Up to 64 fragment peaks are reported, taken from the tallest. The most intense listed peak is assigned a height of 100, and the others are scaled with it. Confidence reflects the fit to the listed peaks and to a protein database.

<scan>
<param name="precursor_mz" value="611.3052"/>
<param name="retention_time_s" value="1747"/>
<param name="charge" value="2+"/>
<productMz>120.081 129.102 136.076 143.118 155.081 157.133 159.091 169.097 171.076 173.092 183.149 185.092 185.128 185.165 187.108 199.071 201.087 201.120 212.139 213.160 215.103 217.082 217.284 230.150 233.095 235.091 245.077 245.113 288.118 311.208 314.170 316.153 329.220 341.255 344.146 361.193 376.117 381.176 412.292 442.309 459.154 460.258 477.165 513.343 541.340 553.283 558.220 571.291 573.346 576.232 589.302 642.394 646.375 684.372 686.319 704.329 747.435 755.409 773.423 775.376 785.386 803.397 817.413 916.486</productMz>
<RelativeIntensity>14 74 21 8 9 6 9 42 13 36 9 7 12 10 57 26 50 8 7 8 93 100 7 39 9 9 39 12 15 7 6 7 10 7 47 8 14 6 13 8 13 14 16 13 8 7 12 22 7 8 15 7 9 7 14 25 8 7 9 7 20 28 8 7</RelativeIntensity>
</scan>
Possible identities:
1) VDEMTKVIAES [0.99]
Modified residues: none | Molecular formula: C51H88N12O20S | Matched intensity: 47% | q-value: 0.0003 | Protein match: 60S ribosomal protein L36 (AA0117_g7793, A0A177DP75) | Position in protein: 91-101 | Precursor neutral mass: 1220.596 Da | Peptide ends: one end was not made by the enzyme | Order not shown by the fragments: V1-D2, E10-S11
Fragment assignments: 235.09 y2; 646.38 y6; 747.44 y7; 215.10 b2; 344.15 b3; 576.23 b5; 704.33 b6; 803.40 b7; 916.49 b8; 217.08 y2-18; 288.12 y3-18; 558.22 b5-18; 686.32 b6-18; 785.39 b7-18; 187.11 a2; 316.15 a3; 311.21 internal TKV-18; 314.17 internal IAE; 329.22 internal TKV; 341.26 internal KVI; 361.19 internal MTK; 376.12 internal DEM; 412.29 internal KVIA; 460.26 internal MTKV; 477.17 internal DEMT

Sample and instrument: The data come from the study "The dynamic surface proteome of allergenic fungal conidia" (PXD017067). Sample conditions: organism: Alternaria alternata; material: resting conidia. Enzyme used for proteolysis: trypsin. Which instrument? Q Exactive.